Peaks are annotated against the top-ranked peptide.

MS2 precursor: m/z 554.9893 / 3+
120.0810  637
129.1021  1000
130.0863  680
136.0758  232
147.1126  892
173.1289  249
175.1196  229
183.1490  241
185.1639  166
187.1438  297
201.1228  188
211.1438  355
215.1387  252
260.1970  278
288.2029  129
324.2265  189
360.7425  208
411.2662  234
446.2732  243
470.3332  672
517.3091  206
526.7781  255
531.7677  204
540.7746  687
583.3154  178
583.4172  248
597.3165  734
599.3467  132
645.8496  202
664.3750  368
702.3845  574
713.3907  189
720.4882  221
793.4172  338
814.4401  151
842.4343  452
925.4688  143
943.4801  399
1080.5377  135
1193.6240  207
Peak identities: y1 +K = 147.11, y2 +L = 260.20, y3++ +L = 187.14, y4 +P = 470.33, y5 +L = 583.42, y6++ +H = 360.74, y7++ +T = 411.27, b2 +SL = 201.12, b5 +REL = 599.35, b6 +N = 713.39, b7 +E = 842.43, b8 +T = 943.48, b9 +H = 1080.54, b9++ = 540.77, b10 +L = 1193.62, b10++ = 597.32, b11++ +P = 645.85, b12++ +L = 702.38, y1-H2O = 129.10, y1-NH3 = 130.09, b8-H2O = 925.47, b9-H2O++ = 531.77, a2 = 173.13, a7 = 814.44, int. LP-CO = 183.15, int. LP = 211.14, int. LPL = 324.23
Top candidate: SLRELNETHLPLLK
Estimated confidence: 0.99
Precursor error: -0.2 ppm
Matched intensity: 74%
Bonds covered: 10 of 13
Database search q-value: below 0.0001
Protein: m7GpppX diphosphatase (100121865, A0A7M7GFC5)
Location: 229-242
Residues whose order the peaks leave open: S1-L2, R3-L5

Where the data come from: In terms of species, the sample is from Nasonia vitripennis. Proteins were cut into peptides with trypsin. Measurements were performed with Q Exactive HF as the instrument.